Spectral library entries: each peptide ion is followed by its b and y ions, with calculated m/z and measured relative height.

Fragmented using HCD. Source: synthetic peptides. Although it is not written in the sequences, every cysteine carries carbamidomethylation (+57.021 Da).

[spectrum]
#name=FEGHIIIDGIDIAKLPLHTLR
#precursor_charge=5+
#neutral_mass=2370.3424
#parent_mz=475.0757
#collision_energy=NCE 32
Product m/z	Height (%)	label
736.45	100.0	y6
638.89	32.6	y11^2
849.53	30.1	y7
639.39	26.4	y5
524.83	25.2	y9^2
781.46	24.5	y14^2
526.31	23.2	y4
584.28	22.7	b5
389.25	22.0	y3
471.20	20.6	b4
425.27	16.3	y7^2
368.73	13.9	y6^2
697.37	13.2	b6
175.12	10.8	y1
426.26	10.5	y11^3
581.38	10.4	y10^2
723.94	10.2	y13^2
263.66	9.0	y4^2
1048.66	8.8	y9
489.32	7.9	y8^2
977.63	7.8	y8
838.00	7.5	y15^2
982.50	6.5	b9
387.92	5.6	y10^3
350.23	4.8	y9^3
277.12	4.3	b2
292.64	3.7	b5^2

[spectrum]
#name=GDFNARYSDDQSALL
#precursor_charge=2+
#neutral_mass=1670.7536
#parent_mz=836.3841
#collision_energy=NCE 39
Product m/z	Height (%)	label
1141.45	100.0	b10
1026.43	54.9	b9
245.19	50.9	y2
661.31	39.7	b6
505.20	17.3	b5
911.40	15.1	b8
173.06	12.8	b2
132.10	11.7	y1
824.37	11.0	b7
320.12	10.7	b3
1269.51	10.7	b11
1427.58	9.8	b13
1356.55	9.8	b12
434.17	7.1	b4
571.23	4.5	b10^2
678.78	1.9	b12^2
456.20	1.5	b8^2
750.36	1.1	y13^2

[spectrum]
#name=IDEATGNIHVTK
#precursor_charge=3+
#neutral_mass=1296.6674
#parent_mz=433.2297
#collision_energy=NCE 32
Product m/z	Height (%)	label
768.44	100.0	y7
869.48	88.5	y8
147.11	88.0	y1
248.16	73.5	y2
229.12	70.8	b2
484.29	67.6	y4
435.25	52.2	y8^2
347.23	44.3	y3
940.52	44.2	y9
592.80	37.0	y11^2
470.76	33.5	y9^2
384.72	28.9	y7^2
597.37	21.1	y5
711.41	17.4	y6
535.29	10.1	y10^2

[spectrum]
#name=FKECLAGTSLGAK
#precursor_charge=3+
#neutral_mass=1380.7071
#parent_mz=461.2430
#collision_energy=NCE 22
Product m/z	Height (%)	label
633.36	100.0	y7
704.39	36.5	y8
678.33	21.4	b5
475.29	20.5	y5
565.24	19.5	b4
339.67	18.1	b5^2
576.34	13.7	y6
375.19	13.2	b6^2
275.17	7.5	y3
749.37	6.6	b6
617.83	6.5	y12^2
388.26	6.2	y4
288.67	5.2	y6^2
276.17	4.4	b2
283.13	4.0	b4^2
806.39	3.3	b7
147.11	2.9	y1
317.18	2.5	y7^2
352.70	2.2	y8^2
238.15	1.4	y5^2
454.22	1.4	b8^2
405.21	1.3	b3
553.78	1.1	y11^2
554.28	1.1	b10^2
817.48	1.0	y9
218.15	1.0	y2
409.24	0.9	y9^2
403.70	0.9	b7^2
907.43	0.8	b8
994.47	0.5	b9
497.74	0.4	b9^2

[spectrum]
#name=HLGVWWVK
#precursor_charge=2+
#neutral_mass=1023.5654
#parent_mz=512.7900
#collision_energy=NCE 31
Product m/z	Height (%)	label
774.43	100.0	y6
251.15	83.9	b2
779.40	51.0	b6
147.11	48.8	y1
887.51	46.8	y7
593.32	38.1	b5
246.18	29.0	y2
407.24	20.1	b4
432.26	19.3	y3
878.47	15.7	b7
618.34	13.7	y4
390.20	6.7	b6^2
308.17	5.9	b3
717.41	3.4	y5
359.21	3.2	y5^2